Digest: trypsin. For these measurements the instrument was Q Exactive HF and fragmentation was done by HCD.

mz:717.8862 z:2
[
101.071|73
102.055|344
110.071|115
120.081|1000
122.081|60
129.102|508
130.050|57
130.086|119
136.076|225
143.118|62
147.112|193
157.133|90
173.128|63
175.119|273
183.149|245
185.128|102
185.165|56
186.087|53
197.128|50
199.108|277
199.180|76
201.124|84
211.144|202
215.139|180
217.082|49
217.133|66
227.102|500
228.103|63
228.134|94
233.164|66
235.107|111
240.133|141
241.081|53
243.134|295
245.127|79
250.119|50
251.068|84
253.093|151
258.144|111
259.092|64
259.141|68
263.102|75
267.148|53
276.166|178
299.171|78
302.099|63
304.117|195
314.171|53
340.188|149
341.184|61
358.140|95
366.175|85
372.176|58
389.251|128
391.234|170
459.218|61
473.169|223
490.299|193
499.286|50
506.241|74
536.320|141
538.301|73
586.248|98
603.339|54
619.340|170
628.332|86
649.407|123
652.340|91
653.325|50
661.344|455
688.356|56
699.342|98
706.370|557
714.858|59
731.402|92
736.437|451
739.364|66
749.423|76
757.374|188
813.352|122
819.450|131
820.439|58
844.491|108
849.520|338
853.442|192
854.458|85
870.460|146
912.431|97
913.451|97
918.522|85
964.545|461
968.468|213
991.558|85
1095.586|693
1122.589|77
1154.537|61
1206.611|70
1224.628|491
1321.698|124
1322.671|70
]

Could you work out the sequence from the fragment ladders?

With m/z 717.8862 and charge 2+, the precursor has a neutral mass of 1433.758 Da.

Reading the y ions from the C-terminus, with water plus a proton (19.018) as the start:
y1 175.119: +156.101 = R
y2 276.166: +101.047 = T
y3 389.251: +113.085 = L/I
y4 536.320: +147.069 = F
y5 649.407: +113.087 = L/I
y6 736.437: +87.030 = S
y7 849.520: +113.083 = L/I
y8 964.545: +115.025 = D
y9 1095.586: +131.041 = M
y10 1224.628: +129.042 = E
Delta mass, final y ion to intact peptide (MH+): 210.14 = a gap that could be L/I + P

From the N-terminus, the b series, with one proton (1.007) as its origin:
b2 211.144: +210.137 = a gap that could be L/I + P
b3 340.188: +129.044 = E
b5 586.248: +246.060 = a gap that could be D + M
b6 699.342: +113.094 = L/I

From these steps alone: [210.137 Da]EMDLSLFLTR. L is written for L/I.

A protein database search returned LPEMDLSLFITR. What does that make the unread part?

210.137: LP, 210.137 by calculation
Peptide mass: 1433.759 Da (calculated).

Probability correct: 99%
Explained peaks: E immonium = 102.055, F immonium = 120.081, y1+ = 175.119, a2+ = 183.149, b2+ = 211.144, y2-NH3+ = 259.141, y2+ = 276.166, b3+ = 340.188, int PEM = 358.140, y3+ = 389.251, int PEMD = 473.169, y4+ = 536.320, b5+ = 586.248, y5+ = 649.407, y11-H2O++ = 652.340, y11++ = 661.344, b6+ = 699.342, y6+ = 736.437, y7+ = 849.520, y8+ = 964.545, y9+ = 1095.586, y10-H2O+ = 1206.611, y10+ = 1224.628